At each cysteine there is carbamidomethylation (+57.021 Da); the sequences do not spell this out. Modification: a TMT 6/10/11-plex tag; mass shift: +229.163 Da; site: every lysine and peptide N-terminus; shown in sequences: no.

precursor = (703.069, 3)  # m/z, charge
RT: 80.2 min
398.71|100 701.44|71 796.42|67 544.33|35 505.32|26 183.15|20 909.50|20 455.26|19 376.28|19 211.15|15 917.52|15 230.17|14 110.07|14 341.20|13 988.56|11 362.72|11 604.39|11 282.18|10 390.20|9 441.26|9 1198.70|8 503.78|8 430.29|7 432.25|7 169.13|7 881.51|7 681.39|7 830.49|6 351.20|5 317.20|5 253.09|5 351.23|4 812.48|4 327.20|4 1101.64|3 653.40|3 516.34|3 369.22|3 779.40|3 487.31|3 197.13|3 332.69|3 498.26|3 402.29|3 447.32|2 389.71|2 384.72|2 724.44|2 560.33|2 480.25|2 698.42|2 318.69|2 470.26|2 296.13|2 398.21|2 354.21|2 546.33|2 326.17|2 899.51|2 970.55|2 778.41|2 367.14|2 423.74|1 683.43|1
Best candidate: SINHDIPLASEPVEK
Probability: 99%
Modifications: only the fixed ones | Elemental formula: C88[13C]8H157N21[15N]2O29 | Theoretical neutral mass: 2106.1727 Da | Intensity explained: 91% | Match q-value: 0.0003 | Taxon: Desulfitobacterium hafniense | Order not shown by the fragments: none
Fragment ions: {"imm. H": 110.07, "internal PV-CO": 169.13, "internal IP-CO": 183.15, "internal PV": 197.13, "internal IP": 211.15, "cleaved tag": 230.17, "internal HD": 253.09, "internal PLA": 282.18, "b1": 317.20, "internal DIP": 326.17, "b4-NH3++": 332.69, "b4++": 341.20, "y4++": 351.23, "internal NHD": 367.14, "internal PLAS": 369.22, "y1": 376.28, "b5-H2O++": 389.71, "b5-NH3++": 390.20, "b5++": 398.71, "a2": 402.29, "b2": 430.29, "b6++": 455.26, "y2-H2O": 487.31, "internal PLASE": 498.26, "b7++": 503.78, "y2": 505.32, "a3": 516.34, "b3": 544.33, "b8++": 560.33, "y3": 604.39, "a4": 653.40, "b4": 681.39, "y4-H2O": 683.43, "y4": 701.44, "b5-H2O": 778.41, "b5-NH3": 779.40, "b5": 796.42, "y5-H2O": 812.48, "y5": 830.49, "a6": 881.51, "y6-H2O": 899.51, "b6": 909.50, "y6": 917.52, "y7-H2O": 970.55, "y7": 988.56, "y8": 1101.64, "y9": 1198.70}

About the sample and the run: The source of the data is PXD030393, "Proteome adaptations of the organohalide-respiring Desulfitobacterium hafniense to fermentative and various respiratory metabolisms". Taxon: Desulfitobacterium hafniense DCB-2. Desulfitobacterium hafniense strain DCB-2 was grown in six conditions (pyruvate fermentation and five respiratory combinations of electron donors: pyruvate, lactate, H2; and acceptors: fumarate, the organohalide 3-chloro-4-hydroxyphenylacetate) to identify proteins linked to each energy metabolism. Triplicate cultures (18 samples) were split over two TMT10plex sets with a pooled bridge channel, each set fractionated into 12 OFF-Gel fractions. Experimental condition: strain: DCB-2; material: cells; extract: OFF-Gel peptide fraction; fraction: 03. The sample was digested using trypsin. How were the spectra acquired? On Orbitrap Fusion Lumos, using HCD.